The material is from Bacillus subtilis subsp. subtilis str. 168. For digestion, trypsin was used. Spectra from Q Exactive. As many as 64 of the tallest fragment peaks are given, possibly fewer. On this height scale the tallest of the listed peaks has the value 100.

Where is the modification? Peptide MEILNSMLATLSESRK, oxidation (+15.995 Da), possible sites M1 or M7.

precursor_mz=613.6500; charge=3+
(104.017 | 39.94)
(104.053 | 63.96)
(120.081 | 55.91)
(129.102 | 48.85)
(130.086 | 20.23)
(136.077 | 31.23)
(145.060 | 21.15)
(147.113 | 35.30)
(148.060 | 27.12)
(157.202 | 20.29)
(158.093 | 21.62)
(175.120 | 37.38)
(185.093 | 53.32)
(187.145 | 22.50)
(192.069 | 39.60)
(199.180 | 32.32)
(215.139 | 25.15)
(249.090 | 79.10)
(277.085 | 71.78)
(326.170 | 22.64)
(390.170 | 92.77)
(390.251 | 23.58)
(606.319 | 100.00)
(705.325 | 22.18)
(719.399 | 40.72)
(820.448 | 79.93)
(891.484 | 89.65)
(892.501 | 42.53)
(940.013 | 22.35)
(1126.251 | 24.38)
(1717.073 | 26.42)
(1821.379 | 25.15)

Modification at M1 explains b2 at 277.085 and b3 at 390.170; modification at M7 does not. M(+15.99)EILNSMLATLSESRK, with M1 as the site.

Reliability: secure, 99%
Marked peaks: y5 606.319, b3 390.170, y8 891.484, y7 820.448, a2 249.090, b2 277.085, immonium M 104.053, y1-H2O 129.102, y6 719.399, y1 147.113, internal TL 215.139, y3 390.251, b3-CH4SO 326.170, internal TL-CO 187.145, y1-NH3 130.086